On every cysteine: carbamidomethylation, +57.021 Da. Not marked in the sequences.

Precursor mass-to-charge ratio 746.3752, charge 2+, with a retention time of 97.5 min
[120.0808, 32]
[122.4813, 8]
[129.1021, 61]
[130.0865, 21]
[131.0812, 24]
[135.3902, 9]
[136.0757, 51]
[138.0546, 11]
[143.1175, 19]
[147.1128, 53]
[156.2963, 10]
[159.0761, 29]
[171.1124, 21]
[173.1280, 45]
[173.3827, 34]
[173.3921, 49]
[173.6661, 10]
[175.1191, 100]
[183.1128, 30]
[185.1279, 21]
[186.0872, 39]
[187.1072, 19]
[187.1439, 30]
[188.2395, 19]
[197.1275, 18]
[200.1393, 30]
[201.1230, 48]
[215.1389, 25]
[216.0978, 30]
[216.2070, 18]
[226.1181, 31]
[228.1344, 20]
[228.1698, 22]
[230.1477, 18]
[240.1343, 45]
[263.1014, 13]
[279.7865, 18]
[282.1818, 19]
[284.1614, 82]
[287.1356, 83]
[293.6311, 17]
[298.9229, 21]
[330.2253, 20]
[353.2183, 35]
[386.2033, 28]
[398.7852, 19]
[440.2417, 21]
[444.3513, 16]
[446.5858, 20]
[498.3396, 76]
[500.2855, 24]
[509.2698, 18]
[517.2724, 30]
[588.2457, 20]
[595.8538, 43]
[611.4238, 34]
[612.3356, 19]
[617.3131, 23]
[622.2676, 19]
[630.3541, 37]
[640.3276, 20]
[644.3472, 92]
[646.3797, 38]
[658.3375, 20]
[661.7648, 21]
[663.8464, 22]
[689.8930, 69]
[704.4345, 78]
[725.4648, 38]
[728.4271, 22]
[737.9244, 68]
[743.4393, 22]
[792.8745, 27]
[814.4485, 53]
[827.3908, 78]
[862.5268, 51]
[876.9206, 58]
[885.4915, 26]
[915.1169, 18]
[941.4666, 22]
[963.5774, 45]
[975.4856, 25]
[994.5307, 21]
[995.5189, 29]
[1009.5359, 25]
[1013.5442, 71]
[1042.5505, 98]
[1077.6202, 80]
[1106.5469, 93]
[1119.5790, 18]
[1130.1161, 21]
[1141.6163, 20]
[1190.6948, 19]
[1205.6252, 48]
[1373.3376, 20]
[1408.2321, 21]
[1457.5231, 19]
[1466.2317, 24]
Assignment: SAQVSEM[Oxidation]ILENVR
Confidence: very high
Mods: oxidation on M7
Formula: C61H106N18O23S
Calculated monoisotopic mass: 1490.7399 Da
Share of listed intensity explained: 20%
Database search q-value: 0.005
Neutral mass: 1490.736 Da
Ions assigned: 175.1191 is y_1, 1042.5505 is y_9-CH4SO, 1106.5469 is y_9, 287.1356 is b_3, 1205.6252 is y_10, 630.3541 is y_5, 517.2724 is y_4, 159.0761 is b_2, 386.2033 is b_4, 975.4856 is b_9, 131.0812 is a_2, 743.4393 is y_6, 1141.6163 is y_10-CH4SO, 658.3375 is y_11-H2O^2

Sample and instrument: Experimental condition: organism: human gut microbiota; material: fecal microbes (stool). The protease here was trypsin. Acquired on Orbitrap Fusion with HCD.